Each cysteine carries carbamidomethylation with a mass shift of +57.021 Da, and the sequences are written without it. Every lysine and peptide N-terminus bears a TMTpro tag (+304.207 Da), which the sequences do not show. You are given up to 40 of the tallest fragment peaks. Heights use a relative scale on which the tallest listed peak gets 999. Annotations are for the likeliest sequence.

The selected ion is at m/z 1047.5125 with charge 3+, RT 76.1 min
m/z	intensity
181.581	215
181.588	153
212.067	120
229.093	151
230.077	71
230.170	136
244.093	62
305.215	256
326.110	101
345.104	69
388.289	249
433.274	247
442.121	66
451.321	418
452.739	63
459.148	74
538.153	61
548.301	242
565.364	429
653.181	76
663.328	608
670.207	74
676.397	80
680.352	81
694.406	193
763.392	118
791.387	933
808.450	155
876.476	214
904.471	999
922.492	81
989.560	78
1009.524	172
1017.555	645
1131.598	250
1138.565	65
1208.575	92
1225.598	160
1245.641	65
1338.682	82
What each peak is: 451.321 y1+ | 565.364 y2+ | 694.406 y3+ | 808.450 y4+ | 922.492 y5+ | 1009.524 y6+ | 1138.565 y7+ | 1225.598 y8+ | 1338.682 y9+ | 433.274 b1+ | 548.301 b2+ | 663.328 b3+ | 791.387 b4+ | 904.471 b5+ | 1017.555 b6+ | 1131.598 b7+ | 1245.641 b8+ | 676.397 y3-H2O+ | 1208.575 y8-NH3+ | 763.392 a4+ | 876.476 a5+ | 989.560 a6+ | 229.093 internal NN | 230.077 internal ND | 244.093 internal DQ | 345.104 internal NDD | 459.148 internal NNDD | 305.215 intact tag
Assignment: QDDQLLNNNNDDVLSESNNENK, probability 99%
Precursor mass error: +0.2 ppm | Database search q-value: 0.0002 | Protein's organism: Plasmodium falciparum | Measured neutral mass: 3139.516 Da

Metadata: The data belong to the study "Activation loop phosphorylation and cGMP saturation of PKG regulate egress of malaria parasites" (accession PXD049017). Organism: Plasmodium falciparum 3D7. Experimental condition: strain: 3D7; material: schizonts; treatment: compound 2 for 2 h then washout for 15 min; extract: phosphopeptides (SMOAC TiO2 and Fe-NTA), high pH reversed-phase fraction; tmt mix: PKG-GFP control, pkg T695A and pkg T695E lines (rapamycin treated), 3 biological x 2 technical replicates; fraction: 4. Enzymatic digestion was performed using trypsin. These are HCD spectra acquired on Orbitrap Eclipse.